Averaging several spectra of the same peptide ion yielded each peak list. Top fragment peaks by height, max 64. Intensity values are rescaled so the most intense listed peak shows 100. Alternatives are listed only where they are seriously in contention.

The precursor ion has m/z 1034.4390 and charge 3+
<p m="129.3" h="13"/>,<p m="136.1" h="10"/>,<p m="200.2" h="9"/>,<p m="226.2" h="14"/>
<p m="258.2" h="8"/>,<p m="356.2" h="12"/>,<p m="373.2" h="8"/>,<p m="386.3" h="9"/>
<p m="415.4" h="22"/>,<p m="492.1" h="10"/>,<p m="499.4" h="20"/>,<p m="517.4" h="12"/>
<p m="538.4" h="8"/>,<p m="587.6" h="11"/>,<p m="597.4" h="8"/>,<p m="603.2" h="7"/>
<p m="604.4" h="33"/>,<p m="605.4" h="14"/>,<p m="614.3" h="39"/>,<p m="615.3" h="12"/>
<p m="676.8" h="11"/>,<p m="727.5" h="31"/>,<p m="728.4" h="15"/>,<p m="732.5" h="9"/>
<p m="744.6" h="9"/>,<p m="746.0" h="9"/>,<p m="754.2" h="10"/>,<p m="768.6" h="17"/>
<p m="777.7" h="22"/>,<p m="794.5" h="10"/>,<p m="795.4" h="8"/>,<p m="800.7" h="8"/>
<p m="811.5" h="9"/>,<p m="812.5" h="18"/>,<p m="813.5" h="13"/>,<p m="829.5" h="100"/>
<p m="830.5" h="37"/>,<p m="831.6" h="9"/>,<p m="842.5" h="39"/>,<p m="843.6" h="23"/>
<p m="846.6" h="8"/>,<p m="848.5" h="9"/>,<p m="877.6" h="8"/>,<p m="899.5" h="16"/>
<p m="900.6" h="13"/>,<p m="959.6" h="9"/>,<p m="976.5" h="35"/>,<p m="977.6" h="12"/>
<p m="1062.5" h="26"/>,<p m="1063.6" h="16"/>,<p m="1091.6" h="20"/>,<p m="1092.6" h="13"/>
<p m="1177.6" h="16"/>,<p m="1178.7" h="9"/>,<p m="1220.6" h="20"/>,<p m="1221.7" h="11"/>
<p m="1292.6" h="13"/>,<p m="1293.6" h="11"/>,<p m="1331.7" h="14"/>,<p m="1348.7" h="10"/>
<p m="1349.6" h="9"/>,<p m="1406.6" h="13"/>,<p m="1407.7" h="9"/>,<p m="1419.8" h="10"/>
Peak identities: 517.4 [y4], 604.4 [y5], 732.5 [y6], 829.5 [y7], 415.4 [y7 2+], 976.5 [y8], 1091.6 [y9], 1220.6 [y10], 1348.7 [y11], 1419.8 [y12], 848.5 [y14 2+], 499.4 [b4], 614.3 [b5], 727.5 [b6], 842.5 [b7], 899.5 [b8], 1062.5 [b9], 1177.6 [b10], 1292.6 [b11], 1406.6 [b12], 777.7 [b13 2+], 877.6 [b15 2+], 258.2 [y2-NH3], 386.3 [y3-NH3], 811.5 [y7-H2O], 812.5 [y7-NH3], 959.6 [y8-NH3], 1331.7 [y11-NH3], 597.4 [b5-NH3], 768.6 [b13-H2O 2+], 136.1 [immonium Y], 605.4 [y5 iso1], 615.3 [b5 iso1], 728.4 [b6 iso1], 830.5 [y7 iso1], 843.6 [b7 iso1], 977.6 [y8 iso1], 1092.6 [y9 iso1], 1178.7 [b10 iso1], 1221.7 [y10 iso1], 1293.6 [b11 iso1], 1349.6 [y11 iso1], 1407.7 [b12 iso1]
First choice: RNIDDIDGYDDNM[Oxidation]Q[Deamidated]AQEDFPQSNQQK
Certainty: 50%
Close rivals: RNIDDIDGYDDN[Deamidated]M[Oxidation]QAQEDFPQSNQQK, probability 45%; RNIDDIDGYDDNM[Oxidation]QAQ[Deamidated]EDFPQSNQQK, probability 5%
Too few site-determining ions to place the modification firmly.

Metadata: Material from Zea mays was analysed. Tandem mass spectra were obtained by HCD. Fragment tolerance: 0.5 m/z.